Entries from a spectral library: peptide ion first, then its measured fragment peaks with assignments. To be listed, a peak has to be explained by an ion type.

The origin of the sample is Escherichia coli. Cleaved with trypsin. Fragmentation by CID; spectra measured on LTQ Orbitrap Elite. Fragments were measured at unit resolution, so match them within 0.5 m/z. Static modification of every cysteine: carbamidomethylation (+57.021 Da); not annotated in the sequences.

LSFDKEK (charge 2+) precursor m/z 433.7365
146.9	10	y1
173.0	39	a2
183.0	5	b2-H2O
201.0	100	b2
276.1	5	y2
330.2	5	b3-H2O
377.3	11	y6²⁺
404.2	22	y3
405.3	4	y3 13C
424.7	16	p-H2O²⁺
463.1	11	b4
464.3	2	b4 13C
519.2	13	y4
648.3	5	y5-H2O
666.3	66	y5
667.2	21	y5 13C
753.3	32	y6
754.2	13	y6 13C
P(correct): 99%

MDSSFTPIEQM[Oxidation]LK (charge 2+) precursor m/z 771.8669
246.9	2	b2
316.1	2	b3-H2O
334.1	2	b3
403.0	5	b4-H2O
407.1	2	y3
421.1	3	b4
518.1	4	y4-NH3
535.2	7	y4
540.1	2	a5
568.0	9	b5
651.1	23	b6-H2O
652.2	5	b6-H2O 13C
664.3	12	y5
665.2	3	y5 13C
669.1	19	b6
670.2	4	b6 13C
762.9	12	p-H2O²⁺
861.3	2	b8-H2O
874.3	100	y7
875.3	31	y7 13C
879.3	3	b8
975.4	42	y8
976.4	17	y8 13C
1008.3	3	b9
1122.4	10	y9
1209.4	4	y10
1396.5	3	b12
P(correct): 99%